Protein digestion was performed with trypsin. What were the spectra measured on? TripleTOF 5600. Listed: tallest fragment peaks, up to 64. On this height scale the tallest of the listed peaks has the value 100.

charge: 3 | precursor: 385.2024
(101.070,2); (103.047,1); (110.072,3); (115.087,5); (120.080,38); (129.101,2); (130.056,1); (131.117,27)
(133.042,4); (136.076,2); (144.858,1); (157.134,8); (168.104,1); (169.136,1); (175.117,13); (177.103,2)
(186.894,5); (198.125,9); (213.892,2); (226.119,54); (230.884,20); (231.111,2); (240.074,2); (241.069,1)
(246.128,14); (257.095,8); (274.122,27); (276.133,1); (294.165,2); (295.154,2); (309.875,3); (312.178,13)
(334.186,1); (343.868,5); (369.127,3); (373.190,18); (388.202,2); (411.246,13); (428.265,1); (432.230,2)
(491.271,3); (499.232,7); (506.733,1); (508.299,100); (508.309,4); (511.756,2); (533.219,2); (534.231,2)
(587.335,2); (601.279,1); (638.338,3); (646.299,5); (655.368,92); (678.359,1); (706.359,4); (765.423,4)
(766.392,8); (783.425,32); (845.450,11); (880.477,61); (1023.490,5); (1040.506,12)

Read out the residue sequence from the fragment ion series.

The 3+ precursor ion, m/z 385.2024, has neutral mass 1152.585 Da.

y ladder from the C-terminus, baseline water + proton = 19.018:
y1 175.117: +156.099 = R
y2 312.178: +137.061 = H
y3 411.246: +99.068 = V
y4 508.299: +97.053 = P
y5 655.368: +147.069 = F
y6 783.425: +128.057 = Q
y7 880.477: +97.052 = P
y8 1040.506: +160.029 = C(+57.02)
Last y ion to MH+: 113.09 = L/I

Beginning at a proton (1.007), read the b ions from the N-terminus:
b2 274.122: +273.115 = possibly C(+57.02) + L/I, or S + W
b4 499.232: +225.110 = possibly P + Q
b5 646.299: +147.067 = F

The peptide in the match is IC(+57.02)PQFPVHR, at 1152.586 Da by calculation. Caveat: nothing in these steps tells L from I.

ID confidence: 99%
Fragment matches: 101.070 -> Imm-Q, 110.072 -> Imm-H, 120.080 -> Imm-F, 133.042 -> Imm-C(cam), 175.117 -> y1, 198.125 -> internal PQ-CO, 226.119 -> internal PQ, 246.128 -> a2, 274.122 -> b2, 276.133 -> internal QF, 294.165 -> y2-H2O, 295.154 -> y2-NH3, 312.178 -> y2, 334.186 -> internal PVH, 411.246 -> y3, 432.230 -> y7-NH3++, 491.271 -> y4-NH3, 499.232 -> b4, 508.299 -> y4, 533.219 -> internal C(+57.02)PQF, 638.338 -> y5-NH3, 646.299 -> b5, 655.368 -> y5, 766.392 -> y6-NH3, 783.425 -> y6, 880.477 -> y7, 1023.490 -> y8-NH3, 1040.506 -> y8